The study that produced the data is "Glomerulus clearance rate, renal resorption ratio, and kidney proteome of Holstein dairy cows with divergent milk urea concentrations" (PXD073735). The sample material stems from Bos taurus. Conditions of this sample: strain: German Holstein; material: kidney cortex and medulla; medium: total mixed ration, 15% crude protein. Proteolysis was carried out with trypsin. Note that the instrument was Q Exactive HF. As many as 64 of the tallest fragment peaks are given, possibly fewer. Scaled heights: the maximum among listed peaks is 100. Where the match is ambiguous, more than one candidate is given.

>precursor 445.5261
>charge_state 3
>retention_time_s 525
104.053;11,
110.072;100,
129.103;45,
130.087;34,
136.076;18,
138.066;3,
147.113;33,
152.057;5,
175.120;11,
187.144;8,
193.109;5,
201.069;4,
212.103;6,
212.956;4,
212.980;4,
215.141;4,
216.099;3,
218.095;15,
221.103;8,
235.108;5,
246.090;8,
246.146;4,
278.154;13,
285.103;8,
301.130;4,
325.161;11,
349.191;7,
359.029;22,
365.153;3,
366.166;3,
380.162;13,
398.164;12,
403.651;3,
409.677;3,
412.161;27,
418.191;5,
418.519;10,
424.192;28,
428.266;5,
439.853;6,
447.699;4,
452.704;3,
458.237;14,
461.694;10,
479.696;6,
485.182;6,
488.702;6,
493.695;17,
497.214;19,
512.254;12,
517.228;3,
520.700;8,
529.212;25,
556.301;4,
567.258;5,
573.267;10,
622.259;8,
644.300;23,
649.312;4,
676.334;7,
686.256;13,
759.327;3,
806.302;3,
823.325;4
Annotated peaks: M immonium at 104.053, H immonium at 110.072, y1-H2O at 129.103, y1-NH3 at 130.087, Y immonium at 136.076, y1 at 147.113, b2-CH4SO at 221.103, int. YA at 235.108, y2 at 278.154, b2 at 285.103, int. HY at 301.130, y5²⁺ at 325.161, y3 at 349.191, b7-NH3²⁺ at 403.651, b7²⁺ at 412.161, precursor-CH4SO³⁺ at 424.192, precursor-NH3³⁺ at 439.853, y8-NH3²⁺ at 452.704, b8-NH3²⁺ at 485.182, b8²⁺ at 493.695, y4 at 512.254, y9-NH3²⁺ at 517.228, b9-NH3²⁺ at 520.700, b9²⁺ at 529.212, b6-CH4SO at 622.259, y5 at 649.312, b6 at 686.256, b7 at 823.325
Matches: {"HM[Oxidation]ETGNHYAMK": 0.99}
Modifications: oxidation on M2; Formula: C55H83N17O18S2; Mass error: +1.6 ppm; Share of listed intensity explained: 63%; Precursor neutral mass: 1333.556 Da